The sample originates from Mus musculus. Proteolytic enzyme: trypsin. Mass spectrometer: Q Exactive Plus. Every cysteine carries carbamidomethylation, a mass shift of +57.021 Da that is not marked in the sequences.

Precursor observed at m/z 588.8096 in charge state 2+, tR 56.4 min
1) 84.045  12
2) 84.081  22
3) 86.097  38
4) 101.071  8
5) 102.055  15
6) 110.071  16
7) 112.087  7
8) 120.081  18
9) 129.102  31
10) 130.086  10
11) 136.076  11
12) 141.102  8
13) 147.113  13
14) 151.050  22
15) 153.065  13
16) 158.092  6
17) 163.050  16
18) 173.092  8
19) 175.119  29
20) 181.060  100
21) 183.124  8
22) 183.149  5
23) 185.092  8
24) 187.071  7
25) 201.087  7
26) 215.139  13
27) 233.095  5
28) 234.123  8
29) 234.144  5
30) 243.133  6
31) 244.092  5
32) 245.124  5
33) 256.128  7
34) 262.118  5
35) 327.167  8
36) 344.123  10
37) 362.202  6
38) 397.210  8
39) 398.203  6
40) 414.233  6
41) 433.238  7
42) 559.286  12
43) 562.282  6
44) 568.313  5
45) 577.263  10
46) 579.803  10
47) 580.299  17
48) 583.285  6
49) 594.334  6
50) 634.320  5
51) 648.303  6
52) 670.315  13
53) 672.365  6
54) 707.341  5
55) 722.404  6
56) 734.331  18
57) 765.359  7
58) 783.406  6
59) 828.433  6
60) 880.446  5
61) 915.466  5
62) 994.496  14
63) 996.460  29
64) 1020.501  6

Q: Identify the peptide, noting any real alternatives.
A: (+26)-RGGPISFSSSR
Estimated probability: 85%

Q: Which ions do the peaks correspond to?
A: immonium L/I (86.097), y(1) (175.119), immonium F (120.081), parent-NH3 2+ (580.299), y(10) (994.496), y(6) (670.315), parent-H2O 2+ (579.803), b(1) (183.124), immonium R-NH3 (112.087), b(6) (594.334), y(5) (583.285), y(1)-NH3 (158.092), y(7) (783.406), b(8) (828.433), b(7)-H2O 2+ (362.202), y(2)-NH3 (245.124), b(9) (915.466), y(8) (880.446)

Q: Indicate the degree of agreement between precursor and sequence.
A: From the calculated m/z, 588.8096, an error of -0.1 ppm follows.